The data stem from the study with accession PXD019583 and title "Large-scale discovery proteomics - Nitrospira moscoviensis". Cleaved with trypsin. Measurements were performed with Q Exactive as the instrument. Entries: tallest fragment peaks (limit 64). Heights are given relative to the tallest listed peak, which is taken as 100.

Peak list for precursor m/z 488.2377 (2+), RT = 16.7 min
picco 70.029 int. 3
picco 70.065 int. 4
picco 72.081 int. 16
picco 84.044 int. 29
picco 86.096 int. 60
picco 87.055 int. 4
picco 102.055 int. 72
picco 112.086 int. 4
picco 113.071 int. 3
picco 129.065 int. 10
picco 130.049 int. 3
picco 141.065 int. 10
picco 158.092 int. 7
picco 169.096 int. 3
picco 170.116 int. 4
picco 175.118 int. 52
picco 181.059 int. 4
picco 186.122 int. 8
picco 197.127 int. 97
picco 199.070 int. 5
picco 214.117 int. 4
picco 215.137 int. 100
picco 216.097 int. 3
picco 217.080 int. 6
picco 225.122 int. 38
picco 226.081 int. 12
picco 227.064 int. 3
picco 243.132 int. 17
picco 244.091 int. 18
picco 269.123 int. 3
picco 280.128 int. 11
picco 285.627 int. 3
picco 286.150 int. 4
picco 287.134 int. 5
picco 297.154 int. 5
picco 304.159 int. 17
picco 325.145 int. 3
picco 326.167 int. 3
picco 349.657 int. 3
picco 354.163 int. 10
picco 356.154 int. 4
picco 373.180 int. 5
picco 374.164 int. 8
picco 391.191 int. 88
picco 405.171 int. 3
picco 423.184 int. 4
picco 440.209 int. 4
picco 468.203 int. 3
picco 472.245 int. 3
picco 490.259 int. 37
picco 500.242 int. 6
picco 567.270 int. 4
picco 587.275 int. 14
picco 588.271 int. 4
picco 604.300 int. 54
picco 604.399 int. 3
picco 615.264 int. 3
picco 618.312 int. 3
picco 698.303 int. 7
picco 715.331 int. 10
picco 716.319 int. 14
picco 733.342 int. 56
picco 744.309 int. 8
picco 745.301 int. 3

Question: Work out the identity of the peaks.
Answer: 72.081 is immonium V | 84.044 is immonium E-H2O | 86.096 is immonium L/I | 87.055 is immonium N | 102.055 is a1 | 112.086 is immonium R-NH3 | 158.092 is y1-NH3 | 175.118 is y1 | 186.122 is int NV-CO | 199.070 is int SE-H2O | 214.117 is int NV | 215.137 is a2 | 216.097 is int EN-CO | 217.080 is int SE | 225.122 is b2-H2O | 226.081 is int EN-H2O | 243.132 is b2 | 244.091 is int EN | 286.150 is y2-H2O | 287.134 is y2-NH3 | 304.159 is y2 | 354.163 is b3-H2O | 373.180 is y3-H2O | 374.164 is y3-NH3 | 391.191 is y3 | 468.203 is b4-H2O | 472.245 is y4-H2O | 490.259 is y4 | 567.270 is b5-H2O | 587.275 is y5-NH3 | 604.300 is y5 | 715.331 is y6-H2O | 716.319 is y6-NH3 | 733.342 is y6

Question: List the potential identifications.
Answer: ELENVSER
Conf.: 99%